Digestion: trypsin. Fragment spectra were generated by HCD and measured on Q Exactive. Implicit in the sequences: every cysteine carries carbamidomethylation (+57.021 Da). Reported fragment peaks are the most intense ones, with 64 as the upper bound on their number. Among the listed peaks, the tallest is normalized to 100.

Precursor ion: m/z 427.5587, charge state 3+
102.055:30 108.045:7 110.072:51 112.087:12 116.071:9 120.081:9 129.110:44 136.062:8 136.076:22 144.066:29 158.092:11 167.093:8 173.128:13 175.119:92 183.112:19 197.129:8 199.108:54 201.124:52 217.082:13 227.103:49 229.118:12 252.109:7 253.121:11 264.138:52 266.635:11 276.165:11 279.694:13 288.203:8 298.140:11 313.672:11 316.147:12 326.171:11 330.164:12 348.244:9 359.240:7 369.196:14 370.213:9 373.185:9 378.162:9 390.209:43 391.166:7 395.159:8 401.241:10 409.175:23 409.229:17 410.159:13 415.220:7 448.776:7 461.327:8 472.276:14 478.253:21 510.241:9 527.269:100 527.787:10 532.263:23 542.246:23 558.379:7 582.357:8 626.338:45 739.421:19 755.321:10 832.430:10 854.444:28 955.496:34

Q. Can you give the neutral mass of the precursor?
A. A neutral mass of 1279.654 Da follows from (m/z − 1.00728) × 3.

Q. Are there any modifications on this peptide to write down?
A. No.

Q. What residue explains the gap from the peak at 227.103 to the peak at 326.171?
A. The residue matching the gap of 99.068 is valine (V), residue mass 99.068.

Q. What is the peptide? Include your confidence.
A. PEVTDLVHNTR - 0.99

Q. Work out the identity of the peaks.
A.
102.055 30 E immonium
108.045 7 ?
110.072 51 H immonium
112.087 12 R-NH3 immonium
116.071 9 ?
120.081 9 ?
129.110 44 ?
136.062 8 ?
136.076 22 ?
144.066 29 ?
158.092 11 y1-NH3
167.093 8 ?
173.128 13 int(VT-CO)
175.119 92 y1
183.112 19 int(VT-H2O)
197.129 8 ?
199.108 54 a2
201.124 52 int(VT)
217.082 13 int(TD)
227.103 49 b2
229.118 12 int(EV)
252.109 7 int(HN)
253.121 11 ?
264.138 52 y4^2
266.635 11 ?
276.165 11 y2
279.694 13 ?
288.203 8 ?
298.140 11 ?
313.672 11 y5^2
316.147 12 ?
326.171 11 b3
330.164 12 int(EVT)
348.244 9 ?
359.240 7 ?
369.196 14 ?
370.213 9 y6^2
373.185 9 y3-NH3
378.162 9 ?
390.209 43 y3
391.166 7 ?
395.159 8 ?
401.241 10 ?
409.175 23 ?
409.229 17 ?
410.159 13 ?
415.220 7 ?
448.776 7 ?
461.327 8 ?
472.276 14 ?
478.253 21 y8^2
510.241 9 y4-NH3
527.269 100 y4
527.787 10 y9^2
532.263 23 ?
542.246 23 b5
558.379 7 ?
582.357 8 ?
626.338 45 y5
739.421 19 y6
755.321 10 ?
832.430 10 ?
854.444 28 y7
955.496 34 y8

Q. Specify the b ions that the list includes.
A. b2, b3 and b5.

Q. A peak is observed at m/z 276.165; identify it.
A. m/z 276.165 is identified as y2, representing the last 2 residues (TR), charge 1+.

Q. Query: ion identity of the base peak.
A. m/z 527.269 is y4: the last 4 residues (HNTR), charge 1+.

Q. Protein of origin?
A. Carboxypeptidase D (CPD, O75976), residues 589 to 599.